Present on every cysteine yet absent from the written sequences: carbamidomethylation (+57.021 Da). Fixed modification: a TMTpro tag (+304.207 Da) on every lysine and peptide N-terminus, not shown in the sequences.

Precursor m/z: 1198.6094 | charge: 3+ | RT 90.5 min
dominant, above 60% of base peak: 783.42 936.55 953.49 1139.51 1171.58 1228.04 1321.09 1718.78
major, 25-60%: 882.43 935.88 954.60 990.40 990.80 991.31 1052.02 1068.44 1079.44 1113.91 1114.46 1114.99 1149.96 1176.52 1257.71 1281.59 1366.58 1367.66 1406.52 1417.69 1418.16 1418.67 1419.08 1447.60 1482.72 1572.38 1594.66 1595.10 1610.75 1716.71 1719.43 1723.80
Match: TPGAVNACHISCNALLQDN[+0.9840]IADAVTCAK
Conf.: moderate
Runners-up: TPGAVNACHISCNALLQ[+0.9840]DNIADAVTCAK (very low); TPGAVN[+0.9840]ACHISCNALLQDNIADAVTCAK (very low); TPGAVNACHISCN[+0.9840]ALLQDNIADAVTCAK (very low)
Localization is not certain.
Source protein: Lysozyme C (LYZ, P30201)
Residues: 88-115
Protein's organism: Macaca mulatta
Precursor neutral mass: 3592.806 Da
Identified fragments (first sequence): 783.42 -> y4 | 882.43 -> y5 | 953.49 -> y6 | 1068.44 -> y7 | 1139.51 -> y8 | 1367.66 -> y10 | 1482.72 -> y11 | 1610.75 -> y12 | 1723.80 -> y13 | 1594.66 -> y27++ | 935.88 -> b15++ | 1114.46 -> b18++ | 1171.58 -> b19++ | 1228.04 -> b20++ | 1321.09 -> b22++ | 1406.52 -> b24++ | 1572.38 -> b27++

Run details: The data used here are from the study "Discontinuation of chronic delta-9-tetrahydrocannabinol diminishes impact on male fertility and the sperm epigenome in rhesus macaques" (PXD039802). Organism(s): Macaca mulatta. Recorded for this sample: run type: fraction series; material: seminal fluid; mixed conditions: pre-THC, moderate THC, heavy THC and post-discontinuation samples plus pooled reference. Peptides were produced with trypsin as the protease. MS used: Orbitrap Fusion. Expect fragment mass errors of up to 0.5 m/z.